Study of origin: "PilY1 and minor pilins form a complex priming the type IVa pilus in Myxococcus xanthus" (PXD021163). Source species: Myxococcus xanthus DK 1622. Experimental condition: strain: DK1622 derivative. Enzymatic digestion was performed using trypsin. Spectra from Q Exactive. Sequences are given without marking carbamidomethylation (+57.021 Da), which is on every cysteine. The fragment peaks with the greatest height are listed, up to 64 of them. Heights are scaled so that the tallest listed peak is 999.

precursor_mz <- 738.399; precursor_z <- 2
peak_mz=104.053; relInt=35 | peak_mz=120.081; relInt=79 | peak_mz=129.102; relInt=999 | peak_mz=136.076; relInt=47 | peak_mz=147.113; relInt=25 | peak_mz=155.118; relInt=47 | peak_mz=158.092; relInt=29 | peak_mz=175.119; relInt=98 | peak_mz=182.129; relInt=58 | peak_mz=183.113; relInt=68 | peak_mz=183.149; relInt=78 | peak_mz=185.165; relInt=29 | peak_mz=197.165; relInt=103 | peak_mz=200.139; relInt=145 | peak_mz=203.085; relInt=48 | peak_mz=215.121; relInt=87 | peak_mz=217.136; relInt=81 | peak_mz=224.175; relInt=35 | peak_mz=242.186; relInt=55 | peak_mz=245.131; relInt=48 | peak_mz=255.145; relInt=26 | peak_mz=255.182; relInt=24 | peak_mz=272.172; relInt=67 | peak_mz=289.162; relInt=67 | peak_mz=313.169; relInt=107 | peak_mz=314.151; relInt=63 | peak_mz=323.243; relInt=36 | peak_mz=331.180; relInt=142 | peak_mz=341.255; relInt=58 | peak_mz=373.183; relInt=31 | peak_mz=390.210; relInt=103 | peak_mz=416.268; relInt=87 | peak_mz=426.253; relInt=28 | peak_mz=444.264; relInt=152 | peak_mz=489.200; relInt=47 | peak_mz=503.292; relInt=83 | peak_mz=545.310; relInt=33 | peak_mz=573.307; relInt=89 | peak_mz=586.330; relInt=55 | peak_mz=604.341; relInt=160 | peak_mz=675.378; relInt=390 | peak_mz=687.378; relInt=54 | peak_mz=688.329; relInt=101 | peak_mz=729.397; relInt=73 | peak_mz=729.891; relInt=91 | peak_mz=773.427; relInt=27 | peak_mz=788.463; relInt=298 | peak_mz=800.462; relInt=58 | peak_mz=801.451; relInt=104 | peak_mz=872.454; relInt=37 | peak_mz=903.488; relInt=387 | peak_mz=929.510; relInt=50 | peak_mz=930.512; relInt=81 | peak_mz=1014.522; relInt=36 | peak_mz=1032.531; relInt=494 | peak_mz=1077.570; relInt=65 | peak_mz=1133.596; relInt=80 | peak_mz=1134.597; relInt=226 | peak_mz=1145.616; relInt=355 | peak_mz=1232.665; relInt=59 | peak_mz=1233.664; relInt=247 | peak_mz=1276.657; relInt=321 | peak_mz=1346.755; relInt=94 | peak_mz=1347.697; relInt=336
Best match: KAMLEDIATLTGGR (0.99)
Molecular formula: C62H110N18O21S
Monoisotopic mass: 1474.7814 Da
Explained intensity: 62%
Backbone bonds with an ion: 12 of 13
Source protein: Chaperonin GroEL 2 (groEL2, Q1D2S1)
Precursor neutral mass: 1474.783 Da
Residues the ladder does not order: none
Interpreted peaks: y1 175.119 | y3 289.162 | y4 390.210 | y5 503.292 | y6 604.341 | y7 675.378 | y8 788.463 | y9 903.488 | y10 1032.531 | y11 1145.616 | y12 1276.657 | y13 1347.697 | b2 200.139 | b3 331.180 | b4 444.264 | b5 573.307 | b6 688.329 | b8 872.454 | y1-NH3 158.092 | y4-NH3 373.183 | y6-H2O 586.330 | y10-H2O 1014.522 | b2-H2O 182.129 | b2-NH3 183.113 | b3-H2O 313.169 | b3-NH3 314.151 | b4-H2O 426.253 | a4 416.268 | a5 545.310 | precursor-H2O++ 729.397 | precursor-NH3++ 729.891 | internal-AM 203.085 | internal-ML-CO 217.136 | internal-ML 245.131 | internal-MLED 489.200 | immonium M 104.053
Probably co-isolated: KLVGFELTGSGIPR (2+), giving b2 242.186 | y2 272.172 | b3 341.255 | y7 687.378 | y8 800.462 | y9 929.510 | y11 1133.596 | y12 1232.665